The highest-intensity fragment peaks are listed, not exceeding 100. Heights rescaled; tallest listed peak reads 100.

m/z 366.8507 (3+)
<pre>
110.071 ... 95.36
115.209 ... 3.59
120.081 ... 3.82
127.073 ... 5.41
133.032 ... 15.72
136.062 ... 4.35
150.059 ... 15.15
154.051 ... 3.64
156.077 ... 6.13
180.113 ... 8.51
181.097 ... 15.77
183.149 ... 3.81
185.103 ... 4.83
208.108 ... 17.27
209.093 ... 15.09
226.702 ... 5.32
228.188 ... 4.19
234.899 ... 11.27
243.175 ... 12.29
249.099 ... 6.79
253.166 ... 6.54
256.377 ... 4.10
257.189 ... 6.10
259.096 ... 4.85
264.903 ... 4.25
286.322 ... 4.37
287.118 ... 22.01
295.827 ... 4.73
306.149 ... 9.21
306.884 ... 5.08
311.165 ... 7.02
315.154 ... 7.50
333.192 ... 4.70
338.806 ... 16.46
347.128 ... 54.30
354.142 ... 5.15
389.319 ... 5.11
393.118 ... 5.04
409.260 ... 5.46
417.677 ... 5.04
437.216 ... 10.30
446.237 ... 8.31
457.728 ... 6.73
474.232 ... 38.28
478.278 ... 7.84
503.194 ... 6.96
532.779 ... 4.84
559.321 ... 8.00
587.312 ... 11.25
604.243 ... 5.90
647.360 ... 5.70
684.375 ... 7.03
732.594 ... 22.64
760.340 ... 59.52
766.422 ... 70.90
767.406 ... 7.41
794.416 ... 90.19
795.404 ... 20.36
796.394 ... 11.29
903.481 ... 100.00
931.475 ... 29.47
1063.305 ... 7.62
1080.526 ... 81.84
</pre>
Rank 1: QPIRTSEHM (near certain, 99%)
Precursor mass error: +1.4 ppm; Intensity explained: 42%; Cleavages seen: 6 of 8; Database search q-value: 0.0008; Protein's organism: Homo sapiens; Order not fixed by the main ion series: Q1-P2, S6-E7
Explained peaks: 150.059 (y1), 287.118 (y2), 503.194 (y4), 604.243 (y5), 760.340 (y6), 437.216 (y7 2+), 208.108 (b2-H2O), 209.093 (b2-NH3), 478.278 (b4-NH3), 333.192 (b6-H2O 2+), 794.416 (b7-H2O), 795.404 (b7-NH3), 931.475 (b8-H2O), 354.142 (internal SEH), 474.232 (internal RTSE), 110.071 (imm. H)

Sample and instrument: The sample comes from Homo sapiens. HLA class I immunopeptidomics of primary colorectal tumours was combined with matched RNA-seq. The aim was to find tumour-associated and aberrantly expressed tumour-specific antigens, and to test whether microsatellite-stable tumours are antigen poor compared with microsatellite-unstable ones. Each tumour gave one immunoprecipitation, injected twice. Recorded for this sample: material: primary tumor tissue (rectum); clinical group: rectum adenocarcinoma; extract: HLA class I peptides (W6/32 immunoprecipitation). Protease treatment was omitted before the peptides were measured. Source instrument: Orbitrap Ascend.